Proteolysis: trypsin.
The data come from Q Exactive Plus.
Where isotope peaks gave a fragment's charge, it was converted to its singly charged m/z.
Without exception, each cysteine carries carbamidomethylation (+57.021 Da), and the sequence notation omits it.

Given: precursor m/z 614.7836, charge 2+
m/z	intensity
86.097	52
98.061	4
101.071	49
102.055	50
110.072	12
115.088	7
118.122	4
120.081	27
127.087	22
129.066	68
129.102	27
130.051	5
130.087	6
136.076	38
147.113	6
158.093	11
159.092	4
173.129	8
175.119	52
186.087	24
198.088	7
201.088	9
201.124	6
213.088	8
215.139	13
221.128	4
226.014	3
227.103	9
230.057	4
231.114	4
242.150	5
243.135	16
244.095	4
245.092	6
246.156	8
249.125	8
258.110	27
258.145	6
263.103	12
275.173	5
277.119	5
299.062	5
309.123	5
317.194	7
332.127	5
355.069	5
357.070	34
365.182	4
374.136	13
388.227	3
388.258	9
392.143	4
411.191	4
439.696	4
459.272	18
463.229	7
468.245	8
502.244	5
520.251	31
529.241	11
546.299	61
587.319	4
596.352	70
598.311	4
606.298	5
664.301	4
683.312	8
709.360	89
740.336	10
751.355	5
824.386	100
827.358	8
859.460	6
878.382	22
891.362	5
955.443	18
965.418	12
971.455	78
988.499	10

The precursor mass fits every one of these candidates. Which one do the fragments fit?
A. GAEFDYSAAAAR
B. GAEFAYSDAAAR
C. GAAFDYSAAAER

Best fit: A
Matched ions (b and y): 11 for A, 8 for B and 2 for C.

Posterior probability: 99%
Peaks accounted for: 101.07 (a2), 102.06 (immonium E), 120.08 (immonium F), 129.07 (b2), 136.08 (immonium Y), 158.09 (y1-NH3), 175.12 (y1), 201.09 (int. AE), 246.16 (y2), 249.13 (int. EF-CO), 258.11 (b3), 263.10 (int. FD), 277.12 (int. EF), 317.19 (y3), 374.14 (int. EFD-H2O), 388.23 (y4), 392.14 (int. EFD), 459.27 (y5), 546.30 (y6), 709.36 (y7), 824.39 (y8), 971.46 (y9)